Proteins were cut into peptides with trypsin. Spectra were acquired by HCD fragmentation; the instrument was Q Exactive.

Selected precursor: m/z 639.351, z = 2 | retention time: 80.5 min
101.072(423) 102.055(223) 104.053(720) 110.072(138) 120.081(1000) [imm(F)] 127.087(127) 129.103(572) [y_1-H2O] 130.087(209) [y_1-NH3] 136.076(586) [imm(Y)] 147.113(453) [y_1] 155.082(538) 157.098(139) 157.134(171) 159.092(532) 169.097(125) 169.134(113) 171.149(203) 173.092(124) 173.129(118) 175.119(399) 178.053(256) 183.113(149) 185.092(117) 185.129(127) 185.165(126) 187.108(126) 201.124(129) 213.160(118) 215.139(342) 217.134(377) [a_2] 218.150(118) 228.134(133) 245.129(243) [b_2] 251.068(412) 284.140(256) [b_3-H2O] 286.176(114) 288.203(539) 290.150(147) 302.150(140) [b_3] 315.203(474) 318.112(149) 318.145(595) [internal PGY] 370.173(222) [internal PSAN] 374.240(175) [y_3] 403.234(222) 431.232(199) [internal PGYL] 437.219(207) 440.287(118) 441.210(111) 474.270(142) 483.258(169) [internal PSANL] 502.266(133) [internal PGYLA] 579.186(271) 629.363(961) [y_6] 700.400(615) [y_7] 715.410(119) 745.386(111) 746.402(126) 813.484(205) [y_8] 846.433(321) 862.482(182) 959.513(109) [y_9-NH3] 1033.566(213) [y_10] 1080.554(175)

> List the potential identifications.
FPGYLAPSANLK (prob. 99%)

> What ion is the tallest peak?
The annotation at m/z 120.081 is imm(F), which stands for the immonium ion of phenylalanine.

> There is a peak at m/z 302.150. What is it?
The ion observed at m/z 302.150 is b_3. It represents the first 3 residues (FPG), charge 1+.